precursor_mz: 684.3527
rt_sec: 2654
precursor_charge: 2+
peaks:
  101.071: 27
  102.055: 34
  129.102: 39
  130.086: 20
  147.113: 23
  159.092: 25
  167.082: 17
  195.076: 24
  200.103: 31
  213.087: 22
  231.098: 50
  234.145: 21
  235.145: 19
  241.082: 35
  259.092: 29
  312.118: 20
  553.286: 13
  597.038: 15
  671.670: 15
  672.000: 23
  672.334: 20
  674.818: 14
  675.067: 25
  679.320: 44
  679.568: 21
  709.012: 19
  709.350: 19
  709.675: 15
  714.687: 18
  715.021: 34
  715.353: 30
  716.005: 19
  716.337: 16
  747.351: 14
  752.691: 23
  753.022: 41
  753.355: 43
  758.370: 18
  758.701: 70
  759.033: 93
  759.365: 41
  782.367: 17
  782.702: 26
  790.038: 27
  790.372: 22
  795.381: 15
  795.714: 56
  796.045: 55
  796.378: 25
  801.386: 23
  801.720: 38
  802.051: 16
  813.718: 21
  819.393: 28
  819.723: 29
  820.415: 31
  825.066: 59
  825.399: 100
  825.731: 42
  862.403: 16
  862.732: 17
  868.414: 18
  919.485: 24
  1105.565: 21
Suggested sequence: VYWVEESTARK
How sure: highly likely
Close rivals: none in contention
Modified residues: none | Calculated monoisotopic mass: 1366.6881 Da | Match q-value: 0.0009 | Taxon: Mus musculus | Residues whose order the peaks leave open: V1-Y2, E5-R10
Identified fragments: 102.055 is Imm-E; 129.102 is y1-H2O; 130.086 is y1-NH3; 147.113 is y1; 159.092 is Imm-W; 235.145 is a2; 553.286 is y9 2+; 820.415 is y7; 919.485 is y8; 1105.565 is y9

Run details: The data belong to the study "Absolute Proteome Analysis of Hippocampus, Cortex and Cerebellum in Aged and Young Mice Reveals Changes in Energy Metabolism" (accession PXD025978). This sample is of Mus musculus origin. Sample details: strain: C57BL/10J; extract: SDS lysate, MED FASP LysC and trypsin digest. Digestion of the proteins employed trypsin. How were the spectra acquired? On Q Exactive HF, using HCD.